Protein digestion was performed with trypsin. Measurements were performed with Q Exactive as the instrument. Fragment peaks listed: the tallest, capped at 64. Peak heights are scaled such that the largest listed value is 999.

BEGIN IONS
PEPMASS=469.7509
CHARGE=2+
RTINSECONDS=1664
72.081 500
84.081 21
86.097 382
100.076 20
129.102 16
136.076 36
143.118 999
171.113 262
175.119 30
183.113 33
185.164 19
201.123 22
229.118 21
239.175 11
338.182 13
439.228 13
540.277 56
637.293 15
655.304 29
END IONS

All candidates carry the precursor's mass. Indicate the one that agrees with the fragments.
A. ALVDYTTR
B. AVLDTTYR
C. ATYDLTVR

B, namely AVLDTTYR. b and y ions matched to peaks: 3 for A, 6 for B and 1 for C.

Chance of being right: 0.99
Explained peaks:
mz,ion
72.081,Imm-V
86.097,Imm-L/I
136.076,Imm-Y
143.118,a2
171.113,b2
175.119,y1
201.123,int(LD-CO)
229.118,int(LD)
338.182,y2
439.228,y3
540.277,y4
637.293,y5-H2O
655.304,y5